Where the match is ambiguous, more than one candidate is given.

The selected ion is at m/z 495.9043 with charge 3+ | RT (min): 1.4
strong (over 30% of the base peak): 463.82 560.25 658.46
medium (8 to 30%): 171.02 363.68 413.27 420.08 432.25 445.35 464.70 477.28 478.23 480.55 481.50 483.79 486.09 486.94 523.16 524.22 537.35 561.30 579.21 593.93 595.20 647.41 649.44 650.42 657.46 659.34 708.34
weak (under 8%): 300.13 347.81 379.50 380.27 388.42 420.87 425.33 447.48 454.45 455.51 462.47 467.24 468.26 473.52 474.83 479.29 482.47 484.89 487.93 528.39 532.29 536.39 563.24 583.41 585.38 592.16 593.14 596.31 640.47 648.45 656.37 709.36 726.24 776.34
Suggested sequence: AVELFSLM[Oxidation]M[Oxidation]QER
Estimated confidence: 99%
Alternative assignments: none in contention
Modified residues: oxidation on M8 and oxidation on M9
Share of listed intensity explained: 54%
Backbone bonds with an ion: 8 of 11
Observed mass: 1484.691 Da
Order taken from the database: A1-V2, Q10-R12
Annotation: 432.25 -> y3 | 579.21 -> y4 | 726.24 -> y5 | 363.68 -> y5++ | 420.08 -> y6++ | 463.82 -> y7++ | 537.35 -> y8++ | 593.93 -> y9++ | 658.46 -> y10++ | 171.02 -> b2 | 300.13 -> b3 | 413.27 -> b4 | 560.25 -> b5 | 649.44 -> y10-H2O++ | 445.35 -> b8-H2O++ | 647.41 -> b6 or b11-H2O++ | 708.34 -> y5-H2O or y11++ | 561.30 -> b5 isotope

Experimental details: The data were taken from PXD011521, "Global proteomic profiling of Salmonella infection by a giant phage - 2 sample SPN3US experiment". Proteolysis: trypsin. The experiment used LTQ Orbitrap Velos as its mass spectrometer. Fragment tolerance: 0.5 m/z.